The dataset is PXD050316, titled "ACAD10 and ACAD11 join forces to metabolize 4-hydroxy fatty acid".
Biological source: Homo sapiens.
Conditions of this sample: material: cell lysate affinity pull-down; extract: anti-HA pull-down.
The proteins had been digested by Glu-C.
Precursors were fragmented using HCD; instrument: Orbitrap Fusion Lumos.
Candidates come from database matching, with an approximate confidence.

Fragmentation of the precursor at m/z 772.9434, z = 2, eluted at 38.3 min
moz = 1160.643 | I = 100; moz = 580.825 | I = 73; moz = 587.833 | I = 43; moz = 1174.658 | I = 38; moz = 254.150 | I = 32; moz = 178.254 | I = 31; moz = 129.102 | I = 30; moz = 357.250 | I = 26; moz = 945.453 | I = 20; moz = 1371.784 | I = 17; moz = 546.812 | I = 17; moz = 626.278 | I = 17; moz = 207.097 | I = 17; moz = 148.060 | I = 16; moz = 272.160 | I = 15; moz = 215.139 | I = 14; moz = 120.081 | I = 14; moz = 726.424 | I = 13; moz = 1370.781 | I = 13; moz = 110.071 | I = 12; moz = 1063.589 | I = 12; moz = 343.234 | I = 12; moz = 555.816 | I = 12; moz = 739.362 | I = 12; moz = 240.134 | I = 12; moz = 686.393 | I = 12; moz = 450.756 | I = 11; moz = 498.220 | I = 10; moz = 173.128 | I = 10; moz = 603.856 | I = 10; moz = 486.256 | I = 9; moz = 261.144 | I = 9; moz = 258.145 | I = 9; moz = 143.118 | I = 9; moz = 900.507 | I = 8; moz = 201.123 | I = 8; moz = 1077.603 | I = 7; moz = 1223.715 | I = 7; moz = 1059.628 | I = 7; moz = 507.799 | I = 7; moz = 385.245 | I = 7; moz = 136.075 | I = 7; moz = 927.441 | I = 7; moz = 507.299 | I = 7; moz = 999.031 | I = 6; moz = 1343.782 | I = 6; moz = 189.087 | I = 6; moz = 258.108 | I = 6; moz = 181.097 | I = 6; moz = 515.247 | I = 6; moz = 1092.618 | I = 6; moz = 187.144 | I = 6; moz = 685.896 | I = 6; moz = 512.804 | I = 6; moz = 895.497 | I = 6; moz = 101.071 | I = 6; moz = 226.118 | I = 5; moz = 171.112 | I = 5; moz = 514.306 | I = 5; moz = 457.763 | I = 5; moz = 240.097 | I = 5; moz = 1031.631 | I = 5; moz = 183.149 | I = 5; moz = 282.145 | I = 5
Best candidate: LTGIPPAPRGVPQIE (prob. 99%)
Modified residues: none
Elemental formula: C70H117N19O20
Theoretical neutral mass: 1543.8722 Da
Explained intensity: 38%
Backbone bonds with an ion: 8 of 14
Stretches of unproven order: L1-T2, P6-A7, P8-V11, P12-Q13
Fragment assignments: 148.060 -> y1, 261.144 -> y2, 486.256 -> y4, 895.497 -> y8, 1063.589 -> y10, 1160.643 -> y11, 580.825 -> y11++, 215.139 -> b2, 272.160 -> b3, 385.245 -> b4, 1059.628 -> b11, 254.150 -> b3-H2O, 187.144 -> a2, 357.250 -> a4, 1031.631 -> a11, 101.071 -> imm(Q)